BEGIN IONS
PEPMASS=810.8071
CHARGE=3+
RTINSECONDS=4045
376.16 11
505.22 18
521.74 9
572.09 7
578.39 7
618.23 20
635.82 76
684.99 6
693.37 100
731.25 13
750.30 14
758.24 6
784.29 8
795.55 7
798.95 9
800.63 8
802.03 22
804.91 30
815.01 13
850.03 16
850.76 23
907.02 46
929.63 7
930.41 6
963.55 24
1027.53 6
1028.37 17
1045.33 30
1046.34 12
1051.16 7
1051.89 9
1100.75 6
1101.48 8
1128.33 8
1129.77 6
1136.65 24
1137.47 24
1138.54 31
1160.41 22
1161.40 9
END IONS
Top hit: (+229.16)-VNELK(+229.16)LDDNEALIEK(+229.16) - 0.99
Calculated monoisotopic mass: 2429.3986 Da
Precursor mass error: +0.4 ppm
Bonds covered: 12 of 14
Taxon: Mus musculus
Neutral mass: 2429.399 Da
What each peak is: y1 376.16 | y2 505.22 | b5^2+ 521.74 | b3 572.09 | b6^2+ 578.39 | y3 618.23 | b7^2+ 635.82 | b8^2+ 693.37 | y4 731.25 | b9^2+ 750.30 | y5-H2O 784.29 | prec-H2O^3+ 804.91 | b10^2+ 815.01 | b11^2+ 850.76 | b12^2+ 907.02 | b13^2+ 963.55 | b14^2+ or y7-NH3 1028.37 | y7 1045.33 | y7 13C 1046.34 | y14^2+ 1051.89 | b6-H2O 1137.47 | b6-NH3 1138.54 | y8 1160.41 | y8 13C 1161.40

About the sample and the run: Derived from Mus musculus. Digestion of the proteins employed trypsin. Ions fragmented via CID. Expect fragment mass errors of up to 0.5 m/z.